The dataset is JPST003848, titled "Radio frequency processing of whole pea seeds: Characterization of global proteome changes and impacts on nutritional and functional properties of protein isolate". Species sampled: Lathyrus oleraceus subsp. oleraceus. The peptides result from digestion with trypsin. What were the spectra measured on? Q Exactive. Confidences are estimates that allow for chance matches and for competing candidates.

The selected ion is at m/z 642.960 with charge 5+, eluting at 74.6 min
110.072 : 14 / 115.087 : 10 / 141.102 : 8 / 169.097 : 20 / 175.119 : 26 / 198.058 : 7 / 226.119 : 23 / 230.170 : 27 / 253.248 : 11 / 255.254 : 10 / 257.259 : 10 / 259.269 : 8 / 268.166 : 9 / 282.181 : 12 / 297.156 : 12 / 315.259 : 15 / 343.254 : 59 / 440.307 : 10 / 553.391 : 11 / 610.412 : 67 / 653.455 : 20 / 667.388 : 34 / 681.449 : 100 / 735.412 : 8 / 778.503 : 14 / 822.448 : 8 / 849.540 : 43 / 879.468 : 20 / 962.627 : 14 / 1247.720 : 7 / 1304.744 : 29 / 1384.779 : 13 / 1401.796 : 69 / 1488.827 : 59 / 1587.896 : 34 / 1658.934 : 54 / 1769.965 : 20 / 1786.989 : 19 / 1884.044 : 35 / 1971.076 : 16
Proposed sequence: [+229.1629]-LPLGAPALMM[+15.9949]SPQAVSPGLVRPDLLHER [0.50]; else [+229.1629]-LPLGAPALM[+15.9949]MSPQAVSPGLVRPDLLHER [0.45]
The site of the modification is ambiguous.
Taxon: Pisum sativum; Precursor neutral mass: 3209.764 Da
Ions assigned (best match): imm(H) at 110.072; internal AP-CO at 141.102; internal AP at 169.097; y1 at 175.119; internal PQ at 226.119; cleaved tag at 230.170; internal PLG at 268.166; internal PAL at 282.181; internal PQA at 297.156; a1 at 315.259; b1 at 343.254; b2 at 440.307; b3 at 553.391; b4 at 610.412; a5 at 653.455; y5 at 667.388; b5 at 681.449; b6 at 778.503; b7 at 849.540; y7 at 879.468; b8 at 962.627; y10 at 1247.720; y11 at 1304.744; y12-NH3 at 1384.779; y12 at 1401.796; y13 at 1488.827; y14 at 1587.896; y15 at 1658.934; y16-NH3 at 1769.965; y16 at 1786.989; y17 at 1884.044; y18 at 1971.076